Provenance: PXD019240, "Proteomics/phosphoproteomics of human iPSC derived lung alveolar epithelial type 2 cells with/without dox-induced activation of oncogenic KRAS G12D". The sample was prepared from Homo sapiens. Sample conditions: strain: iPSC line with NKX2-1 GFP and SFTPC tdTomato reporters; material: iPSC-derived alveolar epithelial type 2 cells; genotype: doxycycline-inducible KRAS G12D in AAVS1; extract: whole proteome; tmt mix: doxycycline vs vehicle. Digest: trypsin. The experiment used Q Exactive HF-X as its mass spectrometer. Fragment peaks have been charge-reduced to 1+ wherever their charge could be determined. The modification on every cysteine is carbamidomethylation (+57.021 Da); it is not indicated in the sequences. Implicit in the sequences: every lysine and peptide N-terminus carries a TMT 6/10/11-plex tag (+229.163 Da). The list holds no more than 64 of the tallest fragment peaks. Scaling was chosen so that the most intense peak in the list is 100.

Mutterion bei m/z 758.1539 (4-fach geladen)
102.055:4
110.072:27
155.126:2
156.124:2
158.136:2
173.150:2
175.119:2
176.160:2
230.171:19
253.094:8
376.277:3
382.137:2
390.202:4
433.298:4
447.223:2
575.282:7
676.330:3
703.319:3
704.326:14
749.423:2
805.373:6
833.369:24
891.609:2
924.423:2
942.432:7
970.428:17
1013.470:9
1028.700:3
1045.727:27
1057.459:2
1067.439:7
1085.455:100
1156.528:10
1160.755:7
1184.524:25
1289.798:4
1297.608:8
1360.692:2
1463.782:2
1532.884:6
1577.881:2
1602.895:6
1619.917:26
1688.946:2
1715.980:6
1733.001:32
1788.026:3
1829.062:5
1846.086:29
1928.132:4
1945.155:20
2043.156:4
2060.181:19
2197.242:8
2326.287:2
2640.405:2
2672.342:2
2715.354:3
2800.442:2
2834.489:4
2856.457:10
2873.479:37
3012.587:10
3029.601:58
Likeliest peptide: CGQEEHDVLLSNEEDRKVGK
Estimated confidence: 99%
Other candidates: none
Modified residues: only the fixed ones | Chemical formula: C119[13C]12H216N33[15N]3O43S | Intensity explained: 84% | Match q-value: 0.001 | Species: Homo sapiens | Observed mass: 3028.586 Da | Stretches of unproven order: N12-E13, R16-V18
Explained peaks: {"102.055": "imm E", "110.072": "imm H", "230.171": "intact tag", "253.094": "internal HD", "376.277": "y1", "382.137": "internal EHD", "390.202": "b1", "433.298": "y2", "447.223": "b2", "575.282": "b3", "676.330": "a4", "704.326": "b4", "805.373": "a5", "833.369": "b5", "942.432": "a6", "970.428": "b6", "1028.700": "y5-NH3", "1045.727": "y5", "1057.459": "a7", "1067.439": "b7-H2O", "1085.455": "b7", "1156.528": "a8", "1160.755": "y6", "1184.524": "b8", "1289.798": "y7", "1297.608": "b9", "1532.884": "y9", "1602.895": "y10-NH3", "1619.917": "y10", "1715.980": "y11-NH3", "1733.001": "y11", "1829.062": "y12-NH3", "1846.086": "y12", "1928.132": "y13-NH3", "1945.155": "y13", "2043.156": "y14-NH3", "2060.181": "y14", "2197.242": "y15", "2326.287": "y16", "2640.405": "y19", "3029.601": "parent"}